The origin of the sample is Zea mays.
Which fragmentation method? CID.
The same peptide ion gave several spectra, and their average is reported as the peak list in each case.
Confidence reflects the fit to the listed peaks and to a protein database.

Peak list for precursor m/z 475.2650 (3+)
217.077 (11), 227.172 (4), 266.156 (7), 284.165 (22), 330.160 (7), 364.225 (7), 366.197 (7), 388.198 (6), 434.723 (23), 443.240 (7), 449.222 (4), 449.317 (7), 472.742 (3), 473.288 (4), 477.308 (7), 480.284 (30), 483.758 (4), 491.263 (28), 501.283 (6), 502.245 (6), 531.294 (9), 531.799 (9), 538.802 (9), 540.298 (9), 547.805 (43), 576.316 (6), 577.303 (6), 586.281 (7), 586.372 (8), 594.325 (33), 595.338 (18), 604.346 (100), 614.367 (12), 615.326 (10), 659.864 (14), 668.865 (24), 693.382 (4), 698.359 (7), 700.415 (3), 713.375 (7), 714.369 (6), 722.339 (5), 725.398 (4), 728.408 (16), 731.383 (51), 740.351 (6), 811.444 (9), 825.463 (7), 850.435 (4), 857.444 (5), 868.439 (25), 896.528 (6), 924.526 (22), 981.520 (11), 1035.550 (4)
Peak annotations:
y2	284.165
y4	480.284
y5	594.325
y6	731.383
y6^2+	366.197
y7	868.439
y7^2+	434.723
y8	981.520
y8^2+	491.263
y9^2+	547.805
y10^2+	604.346
y11^2+	668.865
b2	217.077
b3	330.160
b4	443.240
b6	693.382
b8^2+	472.742
y2-18	266.156
y5-17	577.303
y11-18^2+	659.864
internal LL	227.172
internal LLH	364.225
internal LHH	388.198
internal LLLH	477.308
internal LLHH	501.283
internal LHHN	502.245
y5 isotope	595.338
Best candidate: SELLLHHNPVHK
Match confidence: very strong
Next best: -
Modifications: none
Calculated mass: 1422.7732 Da
Backbone bonds with an ion: 9 of 11